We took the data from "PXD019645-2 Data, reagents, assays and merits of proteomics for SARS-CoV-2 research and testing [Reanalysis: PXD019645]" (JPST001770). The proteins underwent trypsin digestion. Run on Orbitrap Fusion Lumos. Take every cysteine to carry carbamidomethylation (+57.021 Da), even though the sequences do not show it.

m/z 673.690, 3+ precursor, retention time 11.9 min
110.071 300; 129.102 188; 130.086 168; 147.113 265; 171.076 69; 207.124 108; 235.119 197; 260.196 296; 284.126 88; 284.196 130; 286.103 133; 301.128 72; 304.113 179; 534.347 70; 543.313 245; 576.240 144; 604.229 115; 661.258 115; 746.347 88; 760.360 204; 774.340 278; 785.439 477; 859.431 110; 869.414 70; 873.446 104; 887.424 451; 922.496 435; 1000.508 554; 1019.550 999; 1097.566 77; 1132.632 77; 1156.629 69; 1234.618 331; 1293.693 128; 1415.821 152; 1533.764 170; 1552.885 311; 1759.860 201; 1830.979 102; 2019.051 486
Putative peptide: STDYHGLLLPHIEGPEIK
Probability correct: 99%
Elemental formula: C92H143N23O28
Explained intensity: 93%
Cleavages seen: 14 of 17
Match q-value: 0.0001
Neutral mass: 2018.048 Da
Residues the ladder does not order: S1-T2, I12-E13, P15-E16
Annotated peaks: 147.113: y1, 260.196: y2, 543.313: y5, 785.439: y7, 922.496: y8, 1019.550: y9, 1132.632: y10, 1415.821: y13, 1552.885: y14, 1830.979: y16, 304.113: b3, 604.229: b5, 661.258: b6, 774.340: b7, 887.424: b8, 1000.508: b9, 1097.566: b10, 1234.618: b11, 1533.764: b14, 1759.860: b16, 129.102: y1-H2O, 130.086: y1-NH3, 171.076: b2-H2O, 286.103: b3-H2O, 869.414: b8-H2O, 576.240: a5, 746.347: a7, 859.431: a8, 2019.051: p, 207.124: int. PH-CO, 235.119: int. PH, 284.126: int. EGP, 284.196: int. GLL, 301.128: int. YH, 110.071: immonium H